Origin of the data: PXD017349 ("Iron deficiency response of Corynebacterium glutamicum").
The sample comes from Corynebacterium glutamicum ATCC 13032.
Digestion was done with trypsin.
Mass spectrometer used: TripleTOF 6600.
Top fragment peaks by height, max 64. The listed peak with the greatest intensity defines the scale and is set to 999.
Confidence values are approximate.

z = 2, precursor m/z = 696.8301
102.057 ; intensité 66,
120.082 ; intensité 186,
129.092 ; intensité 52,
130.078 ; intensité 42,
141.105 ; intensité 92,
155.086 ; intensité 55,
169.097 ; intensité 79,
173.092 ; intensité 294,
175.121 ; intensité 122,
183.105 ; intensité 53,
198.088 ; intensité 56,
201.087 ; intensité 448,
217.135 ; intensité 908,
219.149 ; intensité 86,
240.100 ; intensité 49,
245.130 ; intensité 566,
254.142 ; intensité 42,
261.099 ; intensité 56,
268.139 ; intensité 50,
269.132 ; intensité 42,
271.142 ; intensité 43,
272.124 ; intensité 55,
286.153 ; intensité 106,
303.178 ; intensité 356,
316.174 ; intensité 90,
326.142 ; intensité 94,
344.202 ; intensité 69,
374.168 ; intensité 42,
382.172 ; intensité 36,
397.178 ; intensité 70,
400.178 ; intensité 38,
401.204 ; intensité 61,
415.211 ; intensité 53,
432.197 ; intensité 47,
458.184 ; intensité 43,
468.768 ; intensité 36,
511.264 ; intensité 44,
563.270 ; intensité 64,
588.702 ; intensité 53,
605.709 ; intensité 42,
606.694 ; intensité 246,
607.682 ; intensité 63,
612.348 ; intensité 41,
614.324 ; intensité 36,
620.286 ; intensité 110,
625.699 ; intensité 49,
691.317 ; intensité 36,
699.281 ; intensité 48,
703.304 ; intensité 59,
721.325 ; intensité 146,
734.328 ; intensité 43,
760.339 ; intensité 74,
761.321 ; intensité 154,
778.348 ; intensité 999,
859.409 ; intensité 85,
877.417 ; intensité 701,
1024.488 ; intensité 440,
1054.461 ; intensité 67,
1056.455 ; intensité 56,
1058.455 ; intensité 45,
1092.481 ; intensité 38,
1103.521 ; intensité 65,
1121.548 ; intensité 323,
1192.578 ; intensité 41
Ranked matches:
1. AEAPFVGTGMEQR | very strong
PTMs: none
Molecular formula: C59H93N17O20S
Precursor error: -3.4 ppm
Explained intensity: 73%
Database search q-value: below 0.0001
From protein: DNA-directed RNA polymerase subunit beta (rpoB, Q8NT26)
Measured neutral mass: 1391.646 Da
Order taken from the database: A1-E2, M10-E11
Fragment ions: 102.057 [immonium E], 120.082 [immonium F], 169.097 [int(AP)], 173.092 [a2], 175.121 [y1], 201.087 [b2], 217.135 [int(PF-CO)], 245.130 [int(PF)], 272.124 [b3], 286.153 [y2-NH3], 303.178 [y2], 563.270 [y4], 620.286 [y5], 721.325 [y6], 760.339 [y7-H2O], 761.321 [y7-NH3], 778.348 [y7], 859.409 [y8-H2O], 877.417 [y8], 1024.488 [y9], 1103.521 [y10-H2O], 1121.548 [y10], 1192.578 [y11]